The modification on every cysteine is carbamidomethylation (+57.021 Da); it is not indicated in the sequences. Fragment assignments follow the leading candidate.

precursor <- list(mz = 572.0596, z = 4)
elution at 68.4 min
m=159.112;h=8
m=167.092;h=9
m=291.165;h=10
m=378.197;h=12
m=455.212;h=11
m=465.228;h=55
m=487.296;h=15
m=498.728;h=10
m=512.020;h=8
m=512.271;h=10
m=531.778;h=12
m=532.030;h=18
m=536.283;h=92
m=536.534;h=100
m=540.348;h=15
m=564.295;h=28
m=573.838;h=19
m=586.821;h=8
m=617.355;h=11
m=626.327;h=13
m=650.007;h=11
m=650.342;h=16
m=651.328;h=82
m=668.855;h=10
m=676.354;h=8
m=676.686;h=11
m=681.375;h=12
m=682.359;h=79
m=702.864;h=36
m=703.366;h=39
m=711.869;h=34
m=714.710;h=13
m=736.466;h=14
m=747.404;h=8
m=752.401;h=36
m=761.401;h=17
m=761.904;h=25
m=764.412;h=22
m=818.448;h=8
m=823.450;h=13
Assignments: 291.165 [y3 +SGK] | 378.197 [y4 +S] | 465.228 [y5 +S] | 564.295 [y6 +V] | 651.328 [y7 +S] | 764.412 [y8 +L] | 540.348 [b5] | 736.466 [b7 +PV] | 586.821 [b11++] | 711.869 [b13++ +YS] | 761.401 [b14++ +V] | 702.864 [b13-H2O++] | 752.401 [b14-H2O++] | 703.366 [b13-H2O++ 13C] | 761.904 [b14++ 13C]
Ranking:
- KQIVAPVPHDSYSVLSVSSSGK | 90%
Theoretical neutral mass: 2284.2063 Da | Intensity explained: 45% | Bonds covered: 10 of 21 | Precursor neutral mass: 2284.209 Da | Order taken from the database: K1-A5, P6-V7, P8-S11, Y12-S13, S20-K22

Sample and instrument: Source organism: Arabidopsis thaliana. Protein digestion was performed with trypsin.